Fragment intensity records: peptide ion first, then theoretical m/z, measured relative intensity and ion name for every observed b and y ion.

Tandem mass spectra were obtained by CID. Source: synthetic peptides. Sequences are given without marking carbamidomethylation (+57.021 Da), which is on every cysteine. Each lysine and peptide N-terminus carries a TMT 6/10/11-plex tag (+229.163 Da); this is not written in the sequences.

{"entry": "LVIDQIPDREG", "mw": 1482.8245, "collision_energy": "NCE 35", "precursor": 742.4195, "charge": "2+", "ms2": {"343.25": [1899, "b1"], "343.68": [700, "y6(2+)"], "361.18": [2199, "y3"], "442.32": [2300, "b2"], "555.41": [1600, "b3"], "573.26": [1800, "y5"], "640.38": [1500, "b9(2+)"], "670.43": [9999, "b4"], "686.35": [700, "y6"], "704.90": [1899, "b10(2+)"], "798.49": [3300, "b5"], "814.41": [6098, "y7"], "911.58": [2800, "b6"], "929.43": [900, "y8"], "1042.52": [1300, "y9"], "1123.66": [1400, "b8"], "1141.58": [1400, "y10"]}}

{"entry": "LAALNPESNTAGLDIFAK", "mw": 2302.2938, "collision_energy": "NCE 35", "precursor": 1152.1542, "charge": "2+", "ms2": {"343.25": [600, "b1"], "376.28": [1000, "y1"], "414.29": [1600, "b2"], "447.31": [800, "y2"], "485.33": [2600, "b3"], "594.38": [1500, "y3"], "598.41": [2700, "b4"], "707.47": [3899, "y4"], "712.46": [7597, "b5"], "796.43": [300, "y13(2+)"], "809.51": [200, "b6"], "822.49": [1800, "y5"], "935.58": [500, "y6"], "938.55": [1700, "b7"], "981.03": [200, "y17(2+)"], "992.60": [2700, "y7"], "1025.58": [700, "b8"], "1063.63": [1899, "y8"], "1139.63": [600, "b9"], "1164.68": [1200, "y9"], "1240.67": [1000, "b10"], "1278.73": [1000, "y10"], "1311.71": [1300, "b11"], "1365.76": [2700, "y11"], "1368.73": [500, "b12"], "1481.82": [1200, "b13"], "1494.80": [600, "y12"], "1591.85": [9999, "y13"], "1596.84": [3501, "b14"], "1705.90": [3200, "y14"], "1709.93": [1200, "b15"], "1818.98": [1000, "y15"], "1857.00": [700, "b16"], "1890.02": [900, "y16"], "1928.03": [800, "b17"], "1961.05": [800, "y17"]}}

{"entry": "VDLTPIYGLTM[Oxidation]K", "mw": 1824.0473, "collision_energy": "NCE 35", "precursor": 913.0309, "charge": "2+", "ms2": {"329.24": [1000, "b1"], "376.28": [800, "y1"], "444.27": [7597, "b2"], "523.31": [400, "y2"], "557.35": [3501, "b3"], "584.34": [100, "y8(2+)"], "624.36": [900, "y3"], "658.40": [9999, "b4"], "737.44": [400, "y4"], "755.45": [100, "b5"], "794.46": [1800, "y5"], "868.53": [1999, "b6"], "957.53": [1400, "y6"], "1031.60": [1800, "b7"], "1070.61": [200, "y7"], "1088.62": [600, "b8"], "1167.66": [8900, "y8"], "1201.70": [1200, "b9"], "1268.71": [2400, "y9"], "1302.75": [700, "b10"], "1381.80": [3601, "y10"], "1449.79": [400, "b11"], "1496.82": [1600, "y11"]}}

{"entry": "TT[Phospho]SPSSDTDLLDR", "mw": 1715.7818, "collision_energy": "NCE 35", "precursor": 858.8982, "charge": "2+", "ms2": {"290.15": [300, "y2"], "331.22": [400, "b1"], "403.23": [500, "y3"], "467.73": [300, "y8(2+)"], "511.24": [100, "y9(2+)"], "512.23": [700, "b2"], "516.31": [7402, "y4"], "559.77": [500, "y10(2+)"], "599.26": [1700, "b3"], "603.29": [400, "y11(2+)"], "631.34": [900, "y5"], "693.79": [100, "y12(2+)"], "696.32": [600, "b4"], "732.39": [8300, "y6"], "783.35": [800, "b5"], "847.42": [500, "y7"], "870.38": [200, "b6"], "934.45": [700, "y8"], "985.41": [3899, "b7"], "1021.48": [1100, "y9"], "1086.46": [400, "b8"], "1118.53": [9999, "y10"], "1201.48": [3899, "b9"], "1205.56": [3999, "y11"], "1314.57": [500, "b10"], "1427.65": [700, "b11"], "1542.68": [2199, "b12"]}}

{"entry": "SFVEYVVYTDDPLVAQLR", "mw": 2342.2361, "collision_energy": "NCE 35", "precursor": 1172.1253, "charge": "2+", "ms2": {"416.26": [100, "y3"], "464.27": [300, "b2"], "487.30": [300, "y4"], "563.34": [300, "b3"], "586.37": [100, "y5"], "692.38": [1300, "b4"], "796.50": [9999, "y7"], "855.45": [2400, "b5"], "911.53": [2300, "y8"], "954.51": [3200, "b6"], "1014.03": [3999, "y17(2+)"], "1026.56": [600, "y9"], "1053.58": [2700, "b7"], "1127.61": [1700, "y10"], "1216.65": [1400, "b8"], "1290.67": [1999, "y11"], "1317.69": [500, "b9"], "1389.74": [1899, "y12"], "1432.72": [2199, "b10"], "1488.81": [1300, "y13"], "1547.75": [6298, "b11"], "1651.87": [800, "y14"], "1757.88": [100, "b13"], "1780.91": [600, "y15"], "1856.95": [200, "b14"]}}